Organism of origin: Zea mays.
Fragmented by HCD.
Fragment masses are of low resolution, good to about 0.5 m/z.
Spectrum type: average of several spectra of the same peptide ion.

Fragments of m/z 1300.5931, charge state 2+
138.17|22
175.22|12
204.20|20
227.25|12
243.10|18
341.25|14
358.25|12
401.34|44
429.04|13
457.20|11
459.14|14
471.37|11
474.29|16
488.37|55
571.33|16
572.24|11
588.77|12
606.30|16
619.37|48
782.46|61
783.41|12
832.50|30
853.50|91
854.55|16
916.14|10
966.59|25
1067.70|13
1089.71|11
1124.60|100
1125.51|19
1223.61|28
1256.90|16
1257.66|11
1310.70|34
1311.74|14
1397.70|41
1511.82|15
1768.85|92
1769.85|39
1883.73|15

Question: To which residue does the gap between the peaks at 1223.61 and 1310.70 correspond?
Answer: For a gap of 87.09, the match is serine (S), with residue mass 87.03.

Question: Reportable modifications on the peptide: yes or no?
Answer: Yes, report oxidation on M6 and carbamidomethylation on C9.

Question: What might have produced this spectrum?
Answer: ILNQTM[Oxidation]DPC[Carbamidomethyl]NSSVGTIAYMSPER [99%]

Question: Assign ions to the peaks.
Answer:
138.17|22 [n/a]
175.22|12 [y(1)]
204.20|20 [n/a]
227.25|12 [b(2)]
243.10|18 [n/a]
341.25|14 [b(3)]
358.25|12 [n/a]
401.34|44 [y(3)]
429.04|13 [n/a]
457.20|11 [n/a]
459.14|14 [n/a]
471.37|11 [y(4)-NH3]
474.29|16 [n/a]
488.37|55 [y(4)]
571.33|16 [n/a]
572.24|11 [n/a]
588.77|12 [n/a]
606.30|16 [n/a]
619.37|48 [y(5)]
782.46|61 [y(6)]
783.41|12 [y(6) 13C]
832.50|30 [b(7)]
853.50|91 [y(7)]
854.55|16 [y(7) 13C]
916.14|10 [n/a]
966.59|25 [y(8)]
1067.70|13 [y(9)]
1089.71|11 [b(9)]
1124.60|100 [y(10)]
1125.51|19 [y(10) 13C]
1223.61|28 [y(11)]
1256.90|16 [n/a]
1257.66|11 [n/a]
1310.70|34 [y(12)]
1311.74|14 [y(12) 13C]
1397.70|41 [y(13)]
1511.82|15 [y(14)]
1768.85|92 [y(16)]
1769.85|39 [y(16) 13C]
1883.73|15 [y(17)]

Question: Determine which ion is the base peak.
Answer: Assignment for m/z 1124.60: y(10), i.e. the last 10 residues (GTIAYMSPER), charge 1+.

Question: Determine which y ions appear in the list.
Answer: y1, y3, y4, y5, y6, y7, y8, y9, y10, y11, y12, y13, y14, y16 and y17.

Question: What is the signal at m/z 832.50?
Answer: The ion b(7) gives the peak at m/z 832.50; it corresponds to the first 7 residues (ILNQTMD), charge 1+.

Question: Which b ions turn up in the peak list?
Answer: b2, b3, b7 and b9.